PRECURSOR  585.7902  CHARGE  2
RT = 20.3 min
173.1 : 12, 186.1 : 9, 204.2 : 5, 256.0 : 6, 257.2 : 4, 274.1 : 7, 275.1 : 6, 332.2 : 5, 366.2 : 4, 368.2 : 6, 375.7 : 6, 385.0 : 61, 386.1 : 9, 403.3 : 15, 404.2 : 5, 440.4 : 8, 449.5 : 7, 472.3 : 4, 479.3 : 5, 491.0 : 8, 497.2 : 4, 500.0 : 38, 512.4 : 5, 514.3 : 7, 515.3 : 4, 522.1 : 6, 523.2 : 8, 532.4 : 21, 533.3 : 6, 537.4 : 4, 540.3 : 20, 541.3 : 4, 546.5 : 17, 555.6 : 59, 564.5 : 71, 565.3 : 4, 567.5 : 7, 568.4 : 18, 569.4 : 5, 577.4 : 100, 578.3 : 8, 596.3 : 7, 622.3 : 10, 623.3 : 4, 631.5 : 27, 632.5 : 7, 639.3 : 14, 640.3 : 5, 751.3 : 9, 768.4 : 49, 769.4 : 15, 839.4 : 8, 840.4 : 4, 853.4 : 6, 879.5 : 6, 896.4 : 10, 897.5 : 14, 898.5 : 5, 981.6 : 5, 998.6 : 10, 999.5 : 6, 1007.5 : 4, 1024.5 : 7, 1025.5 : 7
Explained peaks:
y3 +GKK: 332.2
y5 +EA: 532.4
y6 +V: 631.5
y8 +EH: 897.5
y9 +T: 998.6
y9++: 500.0
b1 +[Carbamyl]-E: 173.1
b2 +T: 274.1
b4 +EH: 540.3
b5 +V: 639.3
b7 +EA: 839.4
b8 +G: 896.4
b9 +K: 1024.5
y5-H2O: 514.3
y8-H2O: 879.5
y9-NH3: 981.6
y9-H2O++: 491.0
b4-NH3: 523.2
b9-NH3: 1007.5
y7++ or b6++: 385.0
y4 or b3: 403.3
y7 or b6: 768.4
y5 13C: 533.3
b4 13C: 541.3
y6 13C: 632.5
b5 13C: 640.3
b7 13C: 840.4
y8 13C: 898.5
y9 13C: 999.5
Peptide matches:
1. [Carbamyl]-ETEHVEAGKK (prob. 0.90)
Modified residues: carbamylation on the N-terminus
Chemical formula: C48H79N15O19
Theoretical neutral mass: 1169.5677 Da
Mass error: -1.6 ppm
Intensity explained: 47%
Backbone bonds with an ion: 7 of 9

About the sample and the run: Digestion of the proteins employed trypsin. Recorded with HCD fragmentation (instrument: Orbitrap Fusion Lumos). Fragment tolerance: 0.5 m/z.